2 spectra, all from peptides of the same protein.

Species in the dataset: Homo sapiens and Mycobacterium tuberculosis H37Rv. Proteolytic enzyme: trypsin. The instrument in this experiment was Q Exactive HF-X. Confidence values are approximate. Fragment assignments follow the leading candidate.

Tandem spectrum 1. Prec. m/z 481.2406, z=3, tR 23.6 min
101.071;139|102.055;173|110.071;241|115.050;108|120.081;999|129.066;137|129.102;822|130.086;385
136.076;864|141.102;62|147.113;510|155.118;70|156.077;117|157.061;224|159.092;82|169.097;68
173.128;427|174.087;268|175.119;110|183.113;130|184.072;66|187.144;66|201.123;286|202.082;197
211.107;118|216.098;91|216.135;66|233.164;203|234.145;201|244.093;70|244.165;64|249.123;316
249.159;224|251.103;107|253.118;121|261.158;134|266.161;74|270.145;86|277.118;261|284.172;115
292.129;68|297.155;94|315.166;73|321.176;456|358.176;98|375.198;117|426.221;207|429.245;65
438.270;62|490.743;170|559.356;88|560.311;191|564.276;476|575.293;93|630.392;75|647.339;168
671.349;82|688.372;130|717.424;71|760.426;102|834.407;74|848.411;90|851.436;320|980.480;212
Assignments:
147.113 y1 +K
261.158 y2 +N
375.198 y3 +N
560.311 y4 +K[Carbamidomethyl]
688.372 y5 +Q
851.436 y6 +Y
426.221 y6²⁺
980.480 y7 +E
490.743 y7²⁺
564.276 y8²⁺ +F
202.082 b2 +NS
315.166 b3 +L
129.102 y1-H2O
130.086 y1-NH3
358.176 y3-NH3
671.349 y5-NH3
834.407 y6-NH3
184.072 b2-H2O
297.155 b3-H2O
174.087 a2
173.128 internal-SL-CO
183.113 internal-SL-H2O
201.123 internal-SL
249.123 internal-FE-CO
277.118 internal-FE
292.129 internal-YQ
101.071 imm Q
102.055 imm E
120.081 imm F
136.076 imm Y
Assignment: NSLFEYQK[Carbamidomethyl]NNK
Assignment confidence: 90%

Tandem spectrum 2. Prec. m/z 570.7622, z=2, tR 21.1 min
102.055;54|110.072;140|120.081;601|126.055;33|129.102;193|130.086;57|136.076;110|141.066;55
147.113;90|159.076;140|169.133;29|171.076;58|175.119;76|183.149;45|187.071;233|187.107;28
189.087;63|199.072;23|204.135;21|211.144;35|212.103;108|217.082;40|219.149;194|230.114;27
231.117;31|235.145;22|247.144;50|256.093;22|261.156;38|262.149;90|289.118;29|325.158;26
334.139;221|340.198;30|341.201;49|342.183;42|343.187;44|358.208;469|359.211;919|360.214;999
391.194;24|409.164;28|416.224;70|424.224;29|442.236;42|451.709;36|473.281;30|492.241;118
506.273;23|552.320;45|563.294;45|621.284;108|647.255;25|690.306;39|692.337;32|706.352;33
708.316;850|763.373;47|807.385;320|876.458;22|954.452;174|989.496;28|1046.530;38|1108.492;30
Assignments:
175.119 y1 +R
262.149 y2 +S
391.194 y3 +E
492.241 y4 +T
621.284 y5 +E
708.316 y6 +S
807.385 y7 +V
954.452 y8 +F
187.071 b2 +GE
334.139 b3 +F
690.306 y6-H2O
159.076 a2
102.055 imm E
120.081 imm F
Assignment: GEFVSETESR
Assignment confidence: 99%

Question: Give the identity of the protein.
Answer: Fibrinogen alpha chain (FGA, P02671, Homo sapiens).

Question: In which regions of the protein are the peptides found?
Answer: NSLFEYQKNNK (90-100), GEFVSETESR (538-547).

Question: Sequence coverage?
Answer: The sequence coverage is 21 of 866 residues, equal to 2%.